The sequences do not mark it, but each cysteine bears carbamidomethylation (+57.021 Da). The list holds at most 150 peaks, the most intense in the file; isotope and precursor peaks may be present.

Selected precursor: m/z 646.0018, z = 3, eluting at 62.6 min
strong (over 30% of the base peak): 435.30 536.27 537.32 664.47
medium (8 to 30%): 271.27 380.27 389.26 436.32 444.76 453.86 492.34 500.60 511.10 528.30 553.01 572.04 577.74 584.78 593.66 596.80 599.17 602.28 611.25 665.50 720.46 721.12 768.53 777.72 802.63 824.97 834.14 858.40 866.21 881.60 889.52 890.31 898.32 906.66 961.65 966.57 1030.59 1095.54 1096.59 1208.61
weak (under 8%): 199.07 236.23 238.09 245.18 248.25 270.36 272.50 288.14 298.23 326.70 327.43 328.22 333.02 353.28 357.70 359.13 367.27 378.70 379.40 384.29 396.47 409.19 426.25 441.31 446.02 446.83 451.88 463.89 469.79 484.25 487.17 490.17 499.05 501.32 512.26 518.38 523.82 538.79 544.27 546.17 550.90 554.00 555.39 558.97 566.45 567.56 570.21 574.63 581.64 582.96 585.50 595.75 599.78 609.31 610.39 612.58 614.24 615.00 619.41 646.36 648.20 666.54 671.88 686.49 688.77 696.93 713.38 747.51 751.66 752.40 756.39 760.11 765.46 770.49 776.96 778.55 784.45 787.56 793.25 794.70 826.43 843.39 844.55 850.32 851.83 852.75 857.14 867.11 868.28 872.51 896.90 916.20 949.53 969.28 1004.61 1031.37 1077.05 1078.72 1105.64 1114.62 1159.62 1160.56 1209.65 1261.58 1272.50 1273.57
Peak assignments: 435.30 -> y3+, 536.27 -> y4+, 664.47 -> y5+, 777.72 -> y6+, 389.26 -> y6++, 906.66 -> y7+, 453.86 -> y7++, 584.78 -> y9++, 720.46 -> y11++, 834.14 -> y13++, 898.32 -> y14++, 599.17 -> y14+++, 384.29 -> b3+, 768.53 -> b6+, 1030.59 -> b8+, 1159.62 -> b9+, 881.60 -> b14++, 271.27 -> y2-NH3+, 824.97 -> b13++ or y13-H2O++, 436.32 -> y3+ 13C, 537.32 -> y4+ 13C, 665.50 -> y5+ 13C, 778.55 -> y6+ 13C, 1160.56 -> b9+ 13C
Call: [Acetyl]-VQNIRDM[Oxidation]DELKTFLR
Reliability: 99%
Not ruled out: none in contention
Theoretical neutral mass: 1934.9884 Da | Matched intensity: 40% | Bond coverage: 11 of 14 | Source protein: Thioredoxin domain-containing protein 8 (TXNDC8, A0A8D0J108) | Organism: Sus scrofa | Residues the ladder does not order: R5-D6, M7-D8, F13-L14

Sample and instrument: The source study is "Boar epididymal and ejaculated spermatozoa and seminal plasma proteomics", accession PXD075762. This one is from Sus scrofa domesticus. Sample conditions: strain: Pietrain; material: ejaculated spermatozoa; health: mature fertile; fraction: gel band 18; extract: SDS extraction, SDS-PAGE in-gel tryptic digest. The digestion used trypsin. Peptides were fragmented with CID and the spectra were recorded on LTQ Orbitrap Velos. Fragment m/z values are accurate only to about 0.5.